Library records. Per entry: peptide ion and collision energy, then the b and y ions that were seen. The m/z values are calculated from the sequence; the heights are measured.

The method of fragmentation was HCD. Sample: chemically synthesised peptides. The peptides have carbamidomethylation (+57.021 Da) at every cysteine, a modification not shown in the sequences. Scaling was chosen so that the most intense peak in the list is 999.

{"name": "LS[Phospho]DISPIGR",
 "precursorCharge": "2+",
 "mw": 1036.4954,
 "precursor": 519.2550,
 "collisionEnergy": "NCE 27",
 "mass": [175.119, 221.642, 232.140, 265.158, 281.090, 321.700, 345.224, 396.117, 442.277, 509.201, 529.309, 642.393, 757.420, 924.419],
 "height": [30, 30, 90, 30, 100, 10, 20, 50, 699, 40, 999, 300, 220, 130],
 "assignment": ["y1", "y4(2+)", "y2", "y5(2+)", "b2", "y6(2+)", "y3", "b3", "y4", "b4", "y5", "y6", "y7", "y8"]}

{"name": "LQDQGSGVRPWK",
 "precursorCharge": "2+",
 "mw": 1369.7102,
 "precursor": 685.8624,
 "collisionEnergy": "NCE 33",
 "mass": [147.113, 242.150, 357.177, 485.235, 507.778, 565.291, 586.346, 629.320, 742.436, 785.379, 829.468, 886.489, 1014.548, 1129.575],
 "height": [110, 460, 190, 110, 80, 140, 999, 130, 220, 40, 210, 599, 300, 859],
 "assignment": ["y1", "b2", "b3", "b4", "y9(2+)", "y10(2+)", "y4", "y11(2+)", "y6", "b8", "y7", "y8", "y9", "y10"]}

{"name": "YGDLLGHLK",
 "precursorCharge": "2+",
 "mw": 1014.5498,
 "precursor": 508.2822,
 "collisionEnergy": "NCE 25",
 "mass": [147.113, 221.092, 260.197, 336.119, 397.256, 398.240, 426.751, 449.203, 454.277, 562.287, 567.361, 680.445, 756.367, 795.472, 852.494, 869.452],
 "height": [200, 400, 200, 799, 133, 133, 200, 266, 932, 133, 866, 400, 133, 599, 999, 200],
 "assignment": ["y1", "b2", "y2", "b3", "y3", "y7(2+)", "y8(2+)", "b4", "y4", "b5", "y5", "y6", "b7", "y7", "y8", "b8"]}

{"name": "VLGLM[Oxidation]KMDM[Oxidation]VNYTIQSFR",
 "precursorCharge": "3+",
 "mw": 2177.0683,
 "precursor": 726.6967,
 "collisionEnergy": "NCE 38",
 "mass": [175.119, 213.160, 270.181, 322.187, 383.265, 409.219, 537.278, 650.362, 751.410, 904.463, 914.473, 1028.516, 1127.584],
 "height": [789, 569, 609, 150, 80, 420, 719, 789, 999, 120, 849, 849, 300],
 "assignment": ["y1", "b2", "b3", "y2", "b4", "y3", "y4", "y5", "y6", "b8", "y7", "y8", "y9"]}

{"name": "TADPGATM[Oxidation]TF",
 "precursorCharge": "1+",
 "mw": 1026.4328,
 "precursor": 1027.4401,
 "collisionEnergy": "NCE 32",
 "mass": [166.086, 173.092, 267.134, 288.119, 414.169, 442.193, 513.230, 515.217, 586.254, 614.278, 643.276, 740.328, 761.313, 855.355, 862.361],
 "height": [20, 70, 100, 160, 150, 220, 340, 150, 20, 300, 10, 999, 110, 60, 40],
 "assignment": ["y1", "b2", "y2", "b3", "y3", "b5", "b6", "y4", "y5", "b7", "y6", "y7", "b8", "y8", "b9"]}

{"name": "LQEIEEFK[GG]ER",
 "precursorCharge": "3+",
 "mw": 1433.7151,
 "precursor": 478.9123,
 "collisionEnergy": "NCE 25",
 "mass": [175.119, 242.150, 273.653, 304.162, 347.188, 371.193, 411.709, 476.230, 484.277, 532.772, 546.299, 597.293, 613.319, 661.323, 693.368, 742.362, 822.410, 889.430, 951.453, 1064.537],
 "height": [210, 879, 100, 579, 360, 400, 40, 180, 170, 190, 999, 400, 220, 460, 779, 240, 500, 50, 500, 90],
 "assignment": ["y1", "b2", "y3(2+)", "y2", "y4(2+)", "b3", "y5(2+)", "y6(2+)", "b4", "y7(2+)", "y3", "y8(2+)", "b5", "y9(2+)", "y4", "b6", "y5", "b7", "y6", "y7"]}

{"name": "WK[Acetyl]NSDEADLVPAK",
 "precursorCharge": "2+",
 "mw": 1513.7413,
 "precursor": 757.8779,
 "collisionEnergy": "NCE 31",
 "mass": [147.113, 218.150, 315.203, 357.192, 414.271, 471.235, 527.355, 642.382, 664.838, 673.294, 713.419, 802.337, 842.462, 957.489, 988.401, 1044.521, 1101.485, 1158.564, 1328.669],
 "height": [110, 70, 999, 220, 100, 50, 50, 30, 10, 30, 60, 30, 30, 60, 50, 90, 10, 300, 60],
 "assignment": ["y1", "y2", "y3", "b2", "y4", "b3", "y5", "y6", "y12(2+)", "b5", "y7", "b6", "y8", "y9", "b8", "y10", "b9", "y11", "y12"]}

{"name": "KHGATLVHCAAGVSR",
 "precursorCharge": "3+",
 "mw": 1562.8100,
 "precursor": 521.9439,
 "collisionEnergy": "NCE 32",
 "mass": [175.119, 266.161, 360.677, 418.241, 422.743, 429.206, 478.740, 489.278, 535.282, 538.277, 560.315, 585.806, 608.352, 621.325, 649.835, 707.420, 718.365, 720.346, 844.479, 857.405, 956.473, 1069.557, 1241.642],
 "height": [103, 132, 44, 176, 147, 544, 73, 323, 73, 44, 529, 103, 73, 103, 925, 206, 544, 999, 44, 485, 118, 29, 29],
 "assignment": ["y1", "b2", "y7(2+)", "y4", "b8(2+)", "y8(2+)", "y9(2+)", "y5", "y10(2+)", "b10(2+)", "y6", "y11(2+)", "b6", "y12(2+)", "y13(2+)", "b7", "y14(2+)", "y7", "b8", "y8", "y9", "y10", "y12"]}

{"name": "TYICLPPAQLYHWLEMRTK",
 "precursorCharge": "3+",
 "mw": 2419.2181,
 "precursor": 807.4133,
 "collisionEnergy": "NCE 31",
 "mass": [147.113, 265.118, 378.202, 535.302, 538.233, 664.345, 777.429, 788.409, 822.406, 836.935, 885.461, 916.460, 942.003, 963.508, 1022.019, 1078.561, 1087.040, 1100.567, 1263.630],
 "height": [30, 270, 70, 40, 40, 30, 20, 20, 30, 80, 999, 40, 100, 40, 80, 50, 20, 40, 30],
 "assignment": ["y1", "b2", "b3", "y4", "b4", "y5", "y6", "y12(2+)", "b13(2+)", "y13(2+)", "y14(2+)", "b8", "y15(2+)", "y7", "y16(2+)", "y17(2+)", "b17(2+)", "y8", "y9"]}

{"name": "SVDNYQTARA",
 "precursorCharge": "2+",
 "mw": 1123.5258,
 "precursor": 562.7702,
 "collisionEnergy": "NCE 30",
 "mass": [187.108, 246.156, 302.135, 317.193, 355.185, 416.178, 418.241, 546.299, 579.241, 709.363, 823.406, 938.433],
 "height": [360, 70, 110, 100, 20, 50, 340, 519, 60, 270, 250, 999],
 "assignment": ["b2", "y2", "b3", "y3", "y6(2+)", "b4", "y4", "y5", "b5", "y6", "y7", "y8"]}

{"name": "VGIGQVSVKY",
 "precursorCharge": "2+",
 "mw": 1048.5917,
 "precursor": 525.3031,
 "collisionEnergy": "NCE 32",
 "mass": [157.097, 182.081, 310.176, 327.203, 409.245, 455.261, 496.277, 554.330, 595.345, 641.362, 723.404, 780.425, 893.509, 950.531],
 "height": [210, 80, 500, 60, 80, 100, 300, 50, 190, 100, 140, 999, 180, 699],
 "assignment": ["b2", "y1", "y2", "b4", "y3", "b5", "y4", "b6", "y5", "b7", "y6", "y7", "y8", "y9"]}

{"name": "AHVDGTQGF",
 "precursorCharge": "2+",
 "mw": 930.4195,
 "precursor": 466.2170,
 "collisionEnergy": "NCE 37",
 "mass": [166.086, 209.103, 212.103, 223.108, 308.172, 355.167, 423.199, 480.220, 509.235, 581.268, 709.326, 766.348],
 "height": [999, 779, 20, 430, 420, 20, 140, 120, 20, 140, 30, 20],
 "assignment": ["y1", "b2", "b4(2+)", "y2", "b3", "b7(2+)", "b4", "b5", "y5", "b6", "b7", "b8"]}

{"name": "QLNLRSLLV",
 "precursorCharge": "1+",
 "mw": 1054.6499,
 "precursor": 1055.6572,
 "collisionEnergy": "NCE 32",
 "mass": [242.150, 356.193, 469.277, 587.388, 625.378, 700.472, 712.410, 825.494, 938.578],
 "height": [440, 480, 260, 240, 839, 190, 420, 320, 999],
 "assignment": ["b2", "b3", "b4", "y5", "b5", "y6", "b6", "b7", "b8"]}

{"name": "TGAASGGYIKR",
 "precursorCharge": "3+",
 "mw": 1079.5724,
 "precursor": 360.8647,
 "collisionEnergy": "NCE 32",
 "mass": [159.076, 175.119, 208.653, 230.114, 290.184, 303.214, 318.695, 347.206, 390.722, 416.298, 426.240, 461.759, 490.270, 579.361, 636.383, 693.404, 780.436, 851.473],
 "height": [589, 390, 20, 90, 90, 240, 200, 450, 699, 380, 250, 50, 40, 200, 350, 939, 999, 300],
 "assignment": ["b2", "y1", "y3(2+)", "b3", "y4(2+)", "y2", "y5(2+)", "y6(2+)", "y7(2+)", "y3", "y8(2+)", "y9(2+)", "y10(2+)", "y4", "y5", "y6", "y7", "y8"]}